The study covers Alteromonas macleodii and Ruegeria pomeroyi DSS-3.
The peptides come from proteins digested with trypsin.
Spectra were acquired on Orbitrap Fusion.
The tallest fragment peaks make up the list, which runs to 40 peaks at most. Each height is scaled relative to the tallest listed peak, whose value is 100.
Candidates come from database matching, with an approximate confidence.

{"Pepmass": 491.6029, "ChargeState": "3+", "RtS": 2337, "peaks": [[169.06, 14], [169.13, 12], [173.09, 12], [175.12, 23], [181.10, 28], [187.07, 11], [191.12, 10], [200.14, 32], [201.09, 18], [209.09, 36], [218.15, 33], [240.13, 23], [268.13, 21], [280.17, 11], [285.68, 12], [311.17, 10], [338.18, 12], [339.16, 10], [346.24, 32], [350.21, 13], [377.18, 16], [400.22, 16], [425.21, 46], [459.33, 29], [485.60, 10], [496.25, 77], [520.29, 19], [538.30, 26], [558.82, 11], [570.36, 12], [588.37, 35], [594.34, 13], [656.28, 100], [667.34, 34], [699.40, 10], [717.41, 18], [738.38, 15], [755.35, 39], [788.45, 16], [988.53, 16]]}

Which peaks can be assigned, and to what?
  218.15 y2 +AK
  346.24 y3 +K
  459.33 y4 +I
  588.37 y5 +E
  717.41 y6 +E
  788.45 y7 +A
  988.53 y9 +AE
  558.82 y10++ +K
  594.34 y11++ +A
  187.07 b2 +EG
  200.14 y2-H2O
  570.36 y5-H2O
  285.68 y5-H2O++
  699.40 y6-H2O
  350.21 y6-H2O++
  169.06 b2-H2O
  268.13 b3-H2O
  339.16 b4-H2O
  538.30 b6-H2O
  667.34 b7-H2O
  738.38 b8-H2O
  485.60 prec-H2O+++
  173.09 internal AE-CO
  201.09 internal AE
  400.22 internal AKAE

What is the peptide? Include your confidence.
EGVAKAEAEEIKAK
Conf.: confident
Probably co-isolated: EPVC(+57.02)ASYR (2+, m/z 491.23): y1 175.12, y2 338.18, y3 425.21, y4 496.25, y5 656.28, y6 755.35